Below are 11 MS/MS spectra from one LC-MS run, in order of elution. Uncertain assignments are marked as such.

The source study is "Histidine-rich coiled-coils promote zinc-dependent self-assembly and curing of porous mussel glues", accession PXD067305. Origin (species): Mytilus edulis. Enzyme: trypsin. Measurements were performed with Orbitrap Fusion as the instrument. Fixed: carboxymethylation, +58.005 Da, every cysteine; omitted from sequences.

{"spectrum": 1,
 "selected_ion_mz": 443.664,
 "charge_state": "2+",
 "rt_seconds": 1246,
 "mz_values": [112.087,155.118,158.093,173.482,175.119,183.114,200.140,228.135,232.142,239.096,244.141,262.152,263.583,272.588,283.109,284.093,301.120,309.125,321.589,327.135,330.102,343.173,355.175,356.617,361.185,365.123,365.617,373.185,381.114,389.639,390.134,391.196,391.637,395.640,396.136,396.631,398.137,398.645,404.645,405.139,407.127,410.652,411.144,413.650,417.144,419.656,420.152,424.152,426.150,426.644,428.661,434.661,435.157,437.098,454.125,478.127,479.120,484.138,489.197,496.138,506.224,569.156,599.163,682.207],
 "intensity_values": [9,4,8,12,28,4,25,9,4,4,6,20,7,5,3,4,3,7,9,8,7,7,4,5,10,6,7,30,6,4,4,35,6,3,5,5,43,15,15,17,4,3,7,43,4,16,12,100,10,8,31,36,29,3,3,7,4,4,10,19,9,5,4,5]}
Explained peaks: {"y1 +R": 175.119, "y2 +S": 262.152, "y3 +E": 391.196, "y4 +D": 506.224, "y5²⁺ +D[Cation:Ca]": 330.102, "b2 +NL": 228.135, "b3 +D[Cation:Ca]": 381.114, "b4 +D": 496.138, "y1-NH3": 158.093, "y2-H2O": 244.141, "y3-H2O": 373.185, "y4-NH3": 489.197, "y5-NH3²⁺": 321.589, "b4-H2O": 478.127, "a2": 200.140, "prec-H2O²⁺": 434.661, "prec-NH3²⁺": 435.157, "immonium R-NH3": 112.087}
Leading candidate: NLDDESR and a calcium ion in place of two protons (+37.947 Da), position not fixed by the fragments
Match confidence: 90%
Precursor neutral mass: 885.313 Da

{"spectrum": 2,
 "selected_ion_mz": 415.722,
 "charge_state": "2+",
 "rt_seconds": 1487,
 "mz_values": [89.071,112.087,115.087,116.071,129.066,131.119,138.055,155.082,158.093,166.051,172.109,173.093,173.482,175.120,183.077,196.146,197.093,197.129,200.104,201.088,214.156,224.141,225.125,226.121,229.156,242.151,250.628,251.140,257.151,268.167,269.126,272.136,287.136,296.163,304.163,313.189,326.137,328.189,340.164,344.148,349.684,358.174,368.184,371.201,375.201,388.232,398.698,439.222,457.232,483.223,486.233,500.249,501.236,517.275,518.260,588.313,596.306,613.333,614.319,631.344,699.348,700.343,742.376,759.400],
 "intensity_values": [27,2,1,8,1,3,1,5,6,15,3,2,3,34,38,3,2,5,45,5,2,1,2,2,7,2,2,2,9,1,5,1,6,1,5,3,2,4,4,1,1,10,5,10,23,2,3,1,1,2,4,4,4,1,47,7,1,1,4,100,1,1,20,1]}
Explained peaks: {"y1 +R": 175.120, "y2 +E": 304.163, "y3 +A": 375.201, "y4 +E[Methyl]": 518.260, "y5 +L": 631.344, "y6 +Q": 759.400, "b2 +AQ": 200.104, "b3 +L": 313.189, "y1-NH3": 158.093, "y2-NH3": 287.136, "y3-NH3": 358.174, "y4-H2O": 500.249, "y4-NH3": 501.236, "y4-H2O²⁺": 250.628, "y5-H2O": 613.333, "y5-NH3": 614.319, "y6-NH3": 742.376, "y6-H2O²⁺": 371.201, "b2-NH3": 183.077, "b3-NH3": 296.163, "b4-NH3": 439.222, "a2": 172.109, "internal-AE-CO": 173.093, "internal-AE": 201.088, "internal-QL-CO": 214.156, "internal-LE[Methyl]-CO": 229.156, "internal-QL": 242.151, "internal-LE[Methyl]": 257.151, "internal-E[Methyl]AE-H2O": 326.137, "internal-LE[Methyl]A": 328.189, "internal-E[Methyl]AE": 344.148, "internal-LE[Methyl]AE": 457.232, "immonium R-NH3": 112.087}
Leading candidate: AQLE[Methyl]AER
Match confidence: 90%
Modified residues: methylation on E4 | Matched intensity: 77% | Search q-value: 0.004 | Precursor neutral mass: 829.429 Da

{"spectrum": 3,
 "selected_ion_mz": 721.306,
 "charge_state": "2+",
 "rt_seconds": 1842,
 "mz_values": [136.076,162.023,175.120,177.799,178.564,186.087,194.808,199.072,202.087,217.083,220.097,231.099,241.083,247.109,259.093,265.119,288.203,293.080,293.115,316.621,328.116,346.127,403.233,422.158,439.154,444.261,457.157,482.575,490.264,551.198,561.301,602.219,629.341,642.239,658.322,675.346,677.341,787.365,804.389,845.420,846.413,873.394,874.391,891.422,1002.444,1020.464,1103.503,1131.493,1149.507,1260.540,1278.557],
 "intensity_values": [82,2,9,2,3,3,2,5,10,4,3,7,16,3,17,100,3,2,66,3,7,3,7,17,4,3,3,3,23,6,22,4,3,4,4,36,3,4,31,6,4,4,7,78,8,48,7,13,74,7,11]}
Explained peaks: {"y1 +R": 175.120, "y2 +L": 288.203, "y3 +S[Formyl]": 403.233, "y4 +S": 490.264, "y5 +A": 561.301, "y6 +N": 675.346, "y7 +E": 804.389, "y8 +S": 891.422, "y9 +E": 1020.464, "y10 +E": 1149.507, "y11 +E": 1278.557, "b2 +YE": 293.115, "b3 +E": 422.158, "b4 +E": 551.198, "y6-NH3": 658.322, "y7-NH3": 787.365, "y8-NH3": 874.391, "y10-H2O": 1131.493, "y11-H2O": 1260.540, "a2": 265.119, "internal-NA": 186.087, "internal-ES-H2O": 199.072, "internal-ES": 217.083, "internal-EE-CO": 231.099, "internal-EE-H2O": 241.083, "internal-EE": 259.093, "internal-EES-H2O": 328.116, "internal-EES": 346.127, "immonium Y": 136.076}
Leading candidate: YEEESENASS[Formyl]LR
Match confidence: 85%
Modified residues: formylation on S10 | Matched intensity: 89% | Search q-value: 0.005 | Precursor neutral mass: 1440.597 Da

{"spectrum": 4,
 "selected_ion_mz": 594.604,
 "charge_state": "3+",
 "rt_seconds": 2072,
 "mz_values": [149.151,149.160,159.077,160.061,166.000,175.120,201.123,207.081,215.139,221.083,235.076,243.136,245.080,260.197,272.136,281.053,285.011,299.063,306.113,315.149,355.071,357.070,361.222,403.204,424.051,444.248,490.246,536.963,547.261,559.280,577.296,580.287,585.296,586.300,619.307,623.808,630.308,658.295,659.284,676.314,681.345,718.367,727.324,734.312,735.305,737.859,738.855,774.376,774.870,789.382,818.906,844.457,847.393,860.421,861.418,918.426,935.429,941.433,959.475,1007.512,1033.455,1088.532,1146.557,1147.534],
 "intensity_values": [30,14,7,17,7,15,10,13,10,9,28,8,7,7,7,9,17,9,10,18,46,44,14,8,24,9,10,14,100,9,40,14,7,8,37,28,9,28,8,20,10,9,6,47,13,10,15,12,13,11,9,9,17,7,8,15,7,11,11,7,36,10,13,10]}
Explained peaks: no assignments
Leading candidate: no confident match
Precursor neutral mass: 1780.790 Da

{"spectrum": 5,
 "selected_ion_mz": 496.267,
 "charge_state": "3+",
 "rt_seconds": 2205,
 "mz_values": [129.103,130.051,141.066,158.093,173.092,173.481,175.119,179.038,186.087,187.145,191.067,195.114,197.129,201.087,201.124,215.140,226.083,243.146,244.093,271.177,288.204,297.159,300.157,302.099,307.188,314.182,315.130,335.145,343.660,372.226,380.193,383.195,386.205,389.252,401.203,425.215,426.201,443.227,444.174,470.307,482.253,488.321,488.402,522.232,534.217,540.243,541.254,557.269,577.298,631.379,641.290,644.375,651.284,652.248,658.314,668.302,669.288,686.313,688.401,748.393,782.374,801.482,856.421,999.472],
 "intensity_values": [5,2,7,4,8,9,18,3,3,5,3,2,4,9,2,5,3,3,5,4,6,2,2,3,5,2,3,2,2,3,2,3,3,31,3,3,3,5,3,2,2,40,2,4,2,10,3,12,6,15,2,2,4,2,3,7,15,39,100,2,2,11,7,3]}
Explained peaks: {"y2 +VR[Methyl]": 288.204, "y3 +T": 389.252, "y4 +V": 488.321, "y5 +E[Methyl]": 631.379, "y6 +G": 688.401, "y7 +L": 801.482, "b2 +KN": 243.146, "b3 +A": 314.182, "b4 +E": 443.227, "b5 +N": 557.269, "b6 +E": 686.313, "b6²⁺": 343.660, "b8 +LG": 856.421, "b9 +E[Methyl]": 999.472, "y2-NH3": 271.177, "y3-NH3": 372.226, "y4-H2O": 470.307, "y5-H2O²⁺": 307.188, "b3-NH3": 297.159, "b4-H2O": 425.215, "b4-NH3": 426.201, "b5-NH3": 540.243, "b6-H2O": 668.302, "b6-NH3": 669.288, "b6-NH3²⁺": 335.145, "b7-NH3": 782.374, "a6": 658.314, "internal-NA-CO": 158.093, "internal-AE-CO": 173.092, "internal-NA": 186.087, "internal-AE": 201.087, "internal-VT": 201.124, "internal-EN-H2O": 226.083, "internal-EN": 244.093, "internal-ELG": 300.157, "internal-NAE": 315.130, "internal-GE[Methyl]VT": 401.203, "internal-AENE": 444.174}
Leading candidate: KNAENELGE[Methyl]VTVR[Methyl]
Match confidence: 90%
Modified residues: methylation on E9 and methylation on R13 | Matched intensity: 78% | Precursor neutral mass: 1485.779 Da

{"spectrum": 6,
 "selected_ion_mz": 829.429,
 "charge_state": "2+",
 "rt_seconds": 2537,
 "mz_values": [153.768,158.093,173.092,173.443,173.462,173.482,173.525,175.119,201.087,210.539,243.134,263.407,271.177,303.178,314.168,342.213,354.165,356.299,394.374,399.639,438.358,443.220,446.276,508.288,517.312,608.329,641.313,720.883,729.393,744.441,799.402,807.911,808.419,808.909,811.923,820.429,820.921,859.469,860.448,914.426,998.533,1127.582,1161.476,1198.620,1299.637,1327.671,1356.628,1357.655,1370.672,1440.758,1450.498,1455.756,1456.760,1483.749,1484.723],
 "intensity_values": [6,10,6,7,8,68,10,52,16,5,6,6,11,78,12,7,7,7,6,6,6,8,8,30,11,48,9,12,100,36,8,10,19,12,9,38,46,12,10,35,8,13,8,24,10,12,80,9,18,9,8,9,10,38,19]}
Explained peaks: {"y1 +R": 175.119, "y4 +SAL": 446.276, "y5 +A": 517.312, "y7 +NL": 744.441, "y8 +D": 859.469, "y9²⁺ +R": 508.288, "y11²⁺ +AE": 608.329, "y13²⁺ +LE": 729.393, "b2 +AQ[Deamidated]": 201.087, "b3 +L": 314.168, "b4 +E": 443.220, "b7 +AER": 799.402, "b8 +D": 914.426, "b12": 1299.637, "b13 +A": 1370.672, "b14 +L": 1483.749, "y1-NH3": 158.093, "y2-NH3": 271.177, "y3-NH3": 342.213, "y9-NH3": 998.533, "y10-NH3": 1127.582, "y11-NH3": 1198.620, "y12-NH3": 1327.671, "y13-NH3": 1440.758, "y13-NH3²⁺": 720.883, "b12-H2O²⁺": 641.313, "a2": 173.092, "a14": 1455.756, "prec-H2O²⁺": 820.429, "prec-NH3²⁺": 820.921, "internal-Q[Deamidated]L": 243.134, "a14 M+1": 1456.760}
Leading candidate: AQ[Deamidated]LEAERDNLASALR
Match confidence: 98%
Modified residues: deamidation on Q2 | Matched intensity: 63% | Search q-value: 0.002 | Precursor neutral mass: 1656.843 Da

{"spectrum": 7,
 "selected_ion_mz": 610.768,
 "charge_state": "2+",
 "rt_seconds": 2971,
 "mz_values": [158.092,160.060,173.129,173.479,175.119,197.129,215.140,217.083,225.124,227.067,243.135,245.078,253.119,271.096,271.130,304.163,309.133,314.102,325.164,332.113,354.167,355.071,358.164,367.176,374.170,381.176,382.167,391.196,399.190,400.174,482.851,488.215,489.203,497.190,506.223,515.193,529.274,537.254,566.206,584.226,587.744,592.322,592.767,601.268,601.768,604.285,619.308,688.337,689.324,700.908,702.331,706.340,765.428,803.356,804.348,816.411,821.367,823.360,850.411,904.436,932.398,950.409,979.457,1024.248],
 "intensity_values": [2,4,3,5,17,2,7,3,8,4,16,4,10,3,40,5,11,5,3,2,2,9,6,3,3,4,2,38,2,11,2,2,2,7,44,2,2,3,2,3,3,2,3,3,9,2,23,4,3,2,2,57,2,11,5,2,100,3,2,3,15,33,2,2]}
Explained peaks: {"y1 +R": 175.119, "y2 +E": 304.163, "y3 +S": 391.196, "y4 +D": 506.223, "y5 +L": 619.308, "y6 +S": 706.340, "y7 +D": 821.367, "y8 +E": 950.409, "b2 +[Formyl]-EL": 271.130, "b3 +E": 400.174, "y1-NH3": 158.092, "y3-NH3": 374.170, "y4-H2O": 488.215, "y7-H2O": 803.356, "y7-NH3": 804.348, "y8-H2O": 932.398, "b2-H2O": 253.119, "b3-H2O": 382.167, "b4-H2O": 497.190, "b5-H2O": 584.226, "a2": 243.135, "prec-H2O²⁺": 601.768, "internal-SE": 217.083, "internal-ED-H2O": 227.067, "internal-ED": 245.078, "internal-EDS-H2O": 314.102, "internal-EDS": 332.113, "internal-LED": 358.164}
Leading candidate: [Formyl]-ELEDSLDSER
Match confidence: 80%
Precursor neutral mass: 1219.521 Da

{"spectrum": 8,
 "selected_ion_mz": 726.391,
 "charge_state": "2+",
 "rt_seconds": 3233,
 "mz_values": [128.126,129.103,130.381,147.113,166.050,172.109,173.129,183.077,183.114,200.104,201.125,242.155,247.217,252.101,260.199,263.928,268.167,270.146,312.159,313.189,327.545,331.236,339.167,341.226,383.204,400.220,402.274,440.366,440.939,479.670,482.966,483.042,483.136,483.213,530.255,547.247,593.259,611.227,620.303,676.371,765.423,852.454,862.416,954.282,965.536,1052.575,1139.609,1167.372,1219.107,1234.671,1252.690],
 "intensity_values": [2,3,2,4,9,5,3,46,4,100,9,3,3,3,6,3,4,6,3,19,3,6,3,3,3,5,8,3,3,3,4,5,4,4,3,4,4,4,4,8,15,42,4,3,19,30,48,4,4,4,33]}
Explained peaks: {"y1 +K": 147.113, "y2 +L": 260.199, "y3 +A": 331.236, "y4 +A": 402.274, "y7 +AT[Formyl]Y": 765.423, "y8 +S": 852.454, "y9 +L": 965.536, "y10 +S": 1052.575, "y11 +S": 1139.609, "y12 +L": 1252.690, "b2 +AQ": 200.104, "b3 +L": 313.189, "b4 +S": 400.220, "y1-H2O": 129.103, "y6-H2O": 676.371, "y12-H2O": 1234.671, "b2-NH3": 183.077, "a2": 172.109, "internal-LS-CO": 173.129, "internal-LS-H2O": 183.114, "internal-LS": 201.125}
Leading candidate: AQLSSLSAT[Formyl]YAALK
Match confidence: 85%
Modified residues: formylation on T9 | Matched intensity: 80% | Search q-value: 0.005 | Precursor neutral mass: 1450.767 Da

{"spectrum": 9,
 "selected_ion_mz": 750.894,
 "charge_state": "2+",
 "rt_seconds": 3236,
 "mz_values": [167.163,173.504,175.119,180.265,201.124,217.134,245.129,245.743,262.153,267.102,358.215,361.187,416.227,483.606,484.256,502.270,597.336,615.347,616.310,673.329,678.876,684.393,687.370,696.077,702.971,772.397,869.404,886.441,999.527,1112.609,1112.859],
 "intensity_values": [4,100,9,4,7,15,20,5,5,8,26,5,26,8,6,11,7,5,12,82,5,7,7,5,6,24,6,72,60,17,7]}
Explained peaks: {"y1 +R": 175.119, "y4 +PSG": 416.227, "y6 +GE[Methyl]": 616.310, "y7 +G": 673.329, "y8 +V": 772.397, "y9 +N": 886.441, "y10 +L": 999.527, "y11 +L": 1112.609, "y13²⁺ +PF": 678.876, "b5": 502.270, "b6 +L": 615.347, "b5-H2O": 484.256, "b6-H2O": 597.336, "internal-PF-CO": 217.134, "internal-PF": 245.129, "internal-PFL": 358.215}
Leading candidate: GSPFLLNVGGE[Methyl]PSGR
Match confidence: 90%
Modified residues: methylation on E11 | Matched intensity: 68% | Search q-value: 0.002 | Precursor neutral mass: 1499.773 Da

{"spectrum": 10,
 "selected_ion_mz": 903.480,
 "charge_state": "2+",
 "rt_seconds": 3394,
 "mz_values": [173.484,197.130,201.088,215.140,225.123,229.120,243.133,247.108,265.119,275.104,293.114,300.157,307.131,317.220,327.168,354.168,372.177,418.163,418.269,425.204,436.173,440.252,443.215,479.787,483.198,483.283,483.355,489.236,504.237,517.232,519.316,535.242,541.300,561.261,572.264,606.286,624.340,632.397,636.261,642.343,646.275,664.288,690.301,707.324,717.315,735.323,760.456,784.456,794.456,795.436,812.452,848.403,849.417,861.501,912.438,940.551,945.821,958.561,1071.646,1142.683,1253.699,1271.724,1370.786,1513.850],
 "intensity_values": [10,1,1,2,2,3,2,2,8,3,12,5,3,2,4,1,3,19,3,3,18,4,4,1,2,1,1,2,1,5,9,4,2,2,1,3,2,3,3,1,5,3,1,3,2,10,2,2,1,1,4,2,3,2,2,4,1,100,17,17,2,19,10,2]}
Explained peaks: {"y3 +GLK": 317.220, "y4 +T": 418.269, "y5 +T": 519.316, "y6 +I": 632.397, "y7 +Q": 760.456, "y8 +T": 861.501, "y9 +P": 958.561, "y9²⁺": 479.787, "y10 +I": 1071.646, "y11 +A": 1142.683, "y12 +E": 1271.724, "y13 +V": 1370.786, "y14 +E[Methyl]": 1513.850, "b2 +EY": 293.114, "b3 +E[Methyl]": 436.173, "b4 +V": 535.242, "b5 +E": 664.288, "b6 +A": 735.323, "b7 +I": 848.403, "y9-H2O": 940.551, "b2-H2O": 275.104, "b3-H2O": 418.163, "b4-H2O": 517.232, "b5-H2O": 646.275, "b6-H2O": 717.315, "a2": 265.119, "a6": 707.324, "internal-IT-H2O": 197.130, "internal-EA": 201.088, "internal-IT": 215.140, "internal-E[Methyl]V-H2O": 225.123, "internal-VE": 229.120, "internal-E[Methyl]V": 243.133, "internal-VEA": 300.157, "internal-YE[Methyl]": 307.131, "internal-PTQ": 327.168, "internal-E[Methyl]VE-H2O": 354.168, "internal-E[Methyl]VE": 372.177, "internal-IPTQ": 440.252, "internal-E[Methyl]VEA": 443.215, "internal-PTQIT": 541.300}
Leading candidate: EYE[Methyl]VEAIPTQITTGLK
Match confidence: 90%
Modified residues: methylation on E3 | Matched intensity: 86% | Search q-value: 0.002 | Precursor neutral mass: 1804.945 Da

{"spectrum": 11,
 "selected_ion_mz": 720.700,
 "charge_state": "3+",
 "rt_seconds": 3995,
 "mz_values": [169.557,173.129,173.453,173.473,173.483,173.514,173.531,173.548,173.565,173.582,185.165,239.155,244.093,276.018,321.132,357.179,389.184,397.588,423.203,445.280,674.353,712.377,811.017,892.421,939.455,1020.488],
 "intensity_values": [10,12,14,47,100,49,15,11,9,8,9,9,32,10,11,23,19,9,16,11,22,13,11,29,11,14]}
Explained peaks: {"y4": 445.280, "y6 +ND": 674.353, "y8 +AM[Oxidation]": 892.421, "y9 +Q": 1020.488, "b2 +N[Deamidated]Q": 244.093, "b3 +L": 357.179, "b6 +IIE": 712.377}
Leading candidate: N[Deamidated]QLIIEIDSLQAM[Oxidation]NDGLQK
Match confidence: 50%
Other possibilities: NQ[Deamidated]LIIEIDSLQAM[Oxidation]NDGLQK (prob. 40%)
The doubt is over which residue is modified.
Precursor neutral mass: 2159.078 Da